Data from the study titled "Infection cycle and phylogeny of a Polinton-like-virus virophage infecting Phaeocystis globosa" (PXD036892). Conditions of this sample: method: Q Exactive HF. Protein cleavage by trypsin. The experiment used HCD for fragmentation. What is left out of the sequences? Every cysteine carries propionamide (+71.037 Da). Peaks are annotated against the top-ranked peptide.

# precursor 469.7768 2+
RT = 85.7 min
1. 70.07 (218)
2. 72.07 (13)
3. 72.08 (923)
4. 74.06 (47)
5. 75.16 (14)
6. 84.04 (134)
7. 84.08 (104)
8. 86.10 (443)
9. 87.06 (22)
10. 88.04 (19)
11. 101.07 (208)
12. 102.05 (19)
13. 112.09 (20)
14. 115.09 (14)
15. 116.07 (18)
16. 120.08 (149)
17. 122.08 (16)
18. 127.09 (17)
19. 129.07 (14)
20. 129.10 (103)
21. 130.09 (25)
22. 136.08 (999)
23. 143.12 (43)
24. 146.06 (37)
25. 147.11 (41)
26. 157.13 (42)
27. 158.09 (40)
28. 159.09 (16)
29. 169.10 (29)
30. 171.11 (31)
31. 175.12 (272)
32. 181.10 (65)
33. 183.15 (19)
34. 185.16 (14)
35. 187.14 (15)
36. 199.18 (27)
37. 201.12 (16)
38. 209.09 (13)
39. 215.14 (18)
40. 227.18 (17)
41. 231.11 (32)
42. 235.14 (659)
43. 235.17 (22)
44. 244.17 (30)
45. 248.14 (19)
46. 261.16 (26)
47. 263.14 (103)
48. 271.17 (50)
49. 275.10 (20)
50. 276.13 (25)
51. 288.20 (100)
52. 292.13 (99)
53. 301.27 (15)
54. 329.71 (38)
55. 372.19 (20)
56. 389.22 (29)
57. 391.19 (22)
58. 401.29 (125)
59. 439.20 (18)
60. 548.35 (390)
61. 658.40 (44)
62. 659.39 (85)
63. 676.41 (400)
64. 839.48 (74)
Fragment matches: 175.12 -> y1 +R; 288.20 -> y2 +L; 401.29 -> y3 +L; 548.35 -> y4 +F; 676.41 -> y5 +Q; 839.48 -> y6 +Y; 263.14 -> b2 +VY; 391.19 -> b3 +Q; 158.09 -> y1-NH3; 271.17 -> y2-NH3; 659.39 -> y5-NH3; 235.14 -> a2; 199.18 -> int(LL-CO); 227.18 -> int(LL); 248.14 -> int(QF-CO); 261.16 -> int(FL); 276.13 -> int(QF); 292.13 -> int(YQ); 389.22 -> int(QFL); 439.20 -> int(YQF); 72.08 -> immonium V; 84.04 -> immonium Q-NH3; 86.10 -> immonium L/I; 101.07 -> immonium Q; 112.09 -> immonium R-NH3; 120.08 -> immonium F; 136.08 -> immonium Y
Proposed peptide: VYQFLLR
Est. probability: 99%
Alternative assignments: none
Chemical formula: C46H71N11O10
Calculated monoisotopic mass: 937.5385 Da
Error: +0.5 ppm
Explained intensity: 81%
Protein: glycine--tRNA ligase (PANT1444_LOCUS16944, A0A7S0HU55)
Order not fixed by the main ion series: none